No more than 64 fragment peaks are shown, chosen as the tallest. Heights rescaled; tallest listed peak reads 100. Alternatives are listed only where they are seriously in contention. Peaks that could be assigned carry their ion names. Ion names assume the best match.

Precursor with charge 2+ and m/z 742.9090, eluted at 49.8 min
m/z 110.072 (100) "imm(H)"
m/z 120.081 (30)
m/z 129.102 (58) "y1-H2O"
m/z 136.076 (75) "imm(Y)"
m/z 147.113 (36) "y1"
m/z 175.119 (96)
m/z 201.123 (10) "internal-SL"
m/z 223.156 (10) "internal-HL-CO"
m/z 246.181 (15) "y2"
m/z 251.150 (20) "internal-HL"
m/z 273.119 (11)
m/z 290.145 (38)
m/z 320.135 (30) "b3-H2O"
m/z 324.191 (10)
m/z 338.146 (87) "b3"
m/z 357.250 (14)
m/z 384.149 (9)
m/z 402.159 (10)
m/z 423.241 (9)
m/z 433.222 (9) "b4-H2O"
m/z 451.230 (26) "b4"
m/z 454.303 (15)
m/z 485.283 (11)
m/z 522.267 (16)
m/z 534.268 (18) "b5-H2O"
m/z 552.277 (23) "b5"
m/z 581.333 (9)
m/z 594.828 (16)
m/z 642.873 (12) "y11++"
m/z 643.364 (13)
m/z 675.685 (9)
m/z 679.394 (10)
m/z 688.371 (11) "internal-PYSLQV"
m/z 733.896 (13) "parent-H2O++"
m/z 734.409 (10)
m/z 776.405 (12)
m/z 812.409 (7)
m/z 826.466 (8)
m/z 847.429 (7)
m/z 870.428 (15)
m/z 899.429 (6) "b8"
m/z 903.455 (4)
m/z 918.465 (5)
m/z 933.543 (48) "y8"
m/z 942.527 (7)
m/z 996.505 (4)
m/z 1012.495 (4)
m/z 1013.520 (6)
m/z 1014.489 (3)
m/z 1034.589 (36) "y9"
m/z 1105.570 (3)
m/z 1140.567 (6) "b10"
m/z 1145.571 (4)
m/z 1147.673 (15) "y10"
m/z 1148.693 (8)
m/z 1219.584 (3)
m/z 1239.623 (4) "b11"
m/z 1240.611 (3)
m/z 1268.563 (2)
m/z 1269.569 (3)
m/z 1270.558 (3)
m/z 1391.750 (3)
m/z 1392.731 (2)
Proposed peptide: EAHLTPYSLQVVK [0.99]
Modifications: none
Chemical formula: C68H109N17O20
Calculated monoisotopic mass: 1483.8035 Da
Cleavages seen: 8 of 12
Source protein: Replication factor C subunit 1 (Rfc1, P35601)
Measured neutral mass: 1483.803 Da
Stretches of unproven order: E1-A2, P6-S8, L9-Q10

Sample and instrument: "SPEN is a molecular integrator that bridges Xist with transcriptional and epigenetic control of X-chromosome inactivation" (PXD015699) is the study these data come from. Sample species: Mus musculus. Sample conditions: material: nuclear extract; extract: GFP-trap immunoprecipitate. Protein cleavage by trypsin. MS/MS on Q Exactive HF-X, fragmentation by HCD.